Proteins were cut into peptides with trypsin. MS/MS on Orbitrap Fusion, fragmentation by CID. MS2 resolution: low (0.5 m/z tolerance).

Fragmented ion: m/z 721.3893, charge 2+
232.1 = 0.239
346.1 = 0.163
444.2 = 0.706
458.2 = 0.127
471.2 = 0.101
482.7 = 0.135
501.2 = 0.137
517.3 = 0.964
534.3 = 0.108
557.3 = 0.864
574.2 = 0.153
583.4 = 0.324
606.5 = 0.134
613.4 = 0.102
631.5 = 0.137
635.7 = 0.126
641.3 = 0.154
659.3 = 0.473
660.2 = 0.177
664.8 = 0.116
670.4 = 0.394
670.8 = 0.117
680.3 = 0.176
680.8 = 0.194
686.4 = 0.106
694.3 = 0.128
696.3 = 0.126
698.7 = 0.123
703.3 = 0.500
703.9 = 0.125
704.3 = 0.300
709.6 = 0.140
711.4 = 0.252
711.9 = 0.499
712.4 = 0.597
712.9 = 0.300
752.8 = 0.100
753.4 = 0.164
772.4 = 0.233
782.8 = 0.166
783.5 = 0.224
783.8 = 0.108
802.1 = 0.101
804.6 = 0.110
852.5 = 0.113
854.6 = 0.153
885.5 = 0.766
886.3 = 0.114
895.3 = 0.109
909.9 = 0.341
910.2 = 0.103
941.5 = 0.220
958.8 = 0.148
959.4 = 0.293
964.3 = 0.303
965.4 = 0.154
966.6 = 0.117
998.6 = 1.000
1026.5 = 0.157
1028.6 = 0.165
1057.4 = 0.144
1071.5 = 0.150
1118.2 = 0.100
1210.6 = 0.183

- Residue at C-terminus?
  Arginine, R.

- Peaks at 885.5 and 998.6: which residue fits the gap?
  Peak-to-peak difference 113.1; matches leucine or isoleucine (L/I), residue mass 113.1.

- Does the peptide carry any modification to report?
  Negative.

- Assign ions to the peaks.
  y2 +GR	232.1
y4 +PD	444.2
y5 +L	557.3
y6 +L	670.4
y7 +L	783.5
y8 +A	854.6
y9 +S	941.5
y10 +S	1028.6
y11²⁺ +H	583.4
y12²⁺ +Y	664.8
b4	501.2
b6 +SA	659.3
b7 +L	772.4
b8 +L	885.5
b9 +L	998.6
b11 +PD	1210.6
b6-H2O	641.3
precursor-H2O²⁺	712.4
b6 iso1	660.2

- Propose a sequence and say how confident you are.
  LYHSSALLLPDGR, very strong, 99%

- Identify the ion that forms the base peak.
  m/z 998.6 is b9: the first 9 residues (LYHSSALLL), charge 1+.